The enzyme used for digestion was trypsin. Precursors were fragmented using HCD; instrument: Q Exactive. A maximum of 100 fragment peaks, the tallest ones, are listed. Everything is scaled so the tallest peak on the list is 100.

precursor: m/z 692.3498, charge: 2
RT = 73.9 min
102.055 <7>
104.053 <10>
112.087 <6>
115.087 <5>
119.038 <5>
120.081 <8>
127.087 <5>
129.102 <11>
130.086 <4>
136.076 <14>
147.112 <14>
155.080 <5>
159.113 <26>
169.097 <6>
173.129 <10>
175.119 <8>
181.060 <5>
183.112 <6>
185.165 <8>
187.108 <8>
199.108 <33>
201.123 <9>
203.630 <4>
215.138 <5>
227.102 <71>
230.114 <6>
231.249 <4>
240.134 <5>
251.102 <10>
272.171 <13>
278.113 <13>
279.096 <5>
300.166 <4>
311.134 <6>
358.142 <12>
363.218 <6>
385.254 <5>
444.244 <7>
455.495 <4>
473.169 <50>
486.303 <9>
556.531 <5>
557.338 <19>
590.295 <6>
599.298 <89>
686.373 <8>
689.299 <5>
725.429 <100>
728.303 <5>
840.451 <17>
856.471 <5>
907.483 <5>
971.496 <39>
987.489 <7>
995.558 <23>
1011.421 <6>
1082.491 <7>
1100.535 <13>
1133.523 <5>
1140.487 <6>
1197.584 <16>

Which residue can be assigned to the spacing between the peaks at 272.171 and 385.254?
With a residue mass of 113.084, leucine or isoleucine (L/I) matches the gap of 113.083.

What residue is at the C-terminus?
Arginine [R].

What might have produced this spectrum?
1. SVPEMDPAATIPR, probability 0.99

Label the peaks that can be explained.
E immonium: 102.055
M immonium: 104.053
R-NH3 immonium: 112.087
a(2): 159.113
b(2)-H2O: 169.097
y(1): 175.119
b(2): 187.108
internal PE-CO: 199.108
internal TI: 215.138
internal PE: 227.102
internal PAA: 240.134
y(2): 272.171
internal PEM: 358.142
y(7)(2+): 363.218
y(3): 385.254
internal PEMD: 473.169
y(4): 486.303
y(5): 557.338
y(11)-H2O(2+): 590.295
y(11)(2+): 599.298
y(7): 725.429
y(8): 840.451
y(9): 971.496
y(10): 1100.535
y(11): 1197.584